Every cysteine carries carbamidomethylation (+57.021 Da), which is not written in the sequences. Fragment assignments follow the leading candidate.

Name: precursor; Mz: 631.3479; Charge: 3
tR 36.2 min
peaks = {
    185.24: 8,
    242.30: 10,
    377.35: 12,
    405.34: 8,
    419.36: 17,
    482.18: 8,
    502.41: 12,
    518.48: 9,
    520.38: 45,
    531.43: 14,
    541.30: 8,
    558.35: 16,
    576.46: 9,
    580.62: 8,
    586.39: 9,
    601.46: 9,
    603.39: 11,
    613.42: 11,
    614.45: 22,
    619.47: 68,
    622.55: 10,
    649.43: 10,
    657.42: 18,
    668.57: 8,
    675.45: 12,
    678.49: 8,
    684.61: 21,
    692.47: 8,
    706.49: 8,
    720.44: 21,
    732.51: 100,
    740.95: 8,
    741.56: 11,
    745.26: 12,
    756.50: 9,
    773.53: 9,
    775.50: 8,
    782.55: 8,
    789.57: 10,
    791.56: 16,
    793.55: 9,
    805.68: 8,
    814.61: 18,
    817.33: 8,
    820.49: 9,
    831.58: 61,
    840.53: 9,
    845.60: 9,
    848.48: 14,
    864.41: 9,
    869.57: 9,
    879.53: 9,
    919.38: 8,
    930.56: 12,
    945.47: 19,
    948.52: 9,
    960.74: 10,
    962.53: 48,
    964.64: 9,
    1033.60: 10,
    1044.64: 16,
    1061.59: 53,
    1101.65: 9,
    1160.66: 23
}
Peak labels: b(3) = 242.30 | b(4) = 405.34 | y(4) = 419.36 | b(10)(2+) = 482.18 | b(5) or y(5)-18 = 502.41 | y(5) = 520.38 | b(11)(2+) = 531.43 | y(6) = 619.47 | y(13)(2+) = 622.55 | b(6) = 649.43 | a(7) = 692.47 | b(7) = 720.44 | y(7) = 732.51 | b(8)-18 = 773.53 | b(8) = 791.56 | y(8) = 831.58 | b(9) = 848.48 | y(9) = 930.56 | b(10) = 962.53 | y(10) = 1044.64 | b(11) = 1061.59 | y(11) = 1101.65 | b(12) = 1160.66
Call: IGAYPFAAGNVVIVTGTNK
ID confidence: very high
Runners-up: none
Elemental formula: C87H138N22O25
Calculated monoisotopic mass: 1891.0203 Da
Precursor mass error: +0.8 ppm
Share of listed intensity explained: 58%
Cleavages seen: 12 of 18
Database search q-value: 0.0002
Residues whose order the peaks leave open: I1-A3, P5-F6, G16-K19

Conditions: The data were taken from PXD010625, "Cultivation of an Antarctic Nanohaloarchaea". Sample details: run type: fraction series; organism: Candidatus Nanohaloarchaeum antarcticus with Halorubrum lacusprofundi (enrichment co-culture); material: cells (whole cell protein extract); extract: SDS-PAGE gel slice, in-gel trypsin digest; fraction: gel slice below 52 kDa. The enzyme used for digestion was trypsin. What were the spectra measured on? Orbitrap Fusion Lumos. Expect fragment mass errors of up to 0.5 m/z.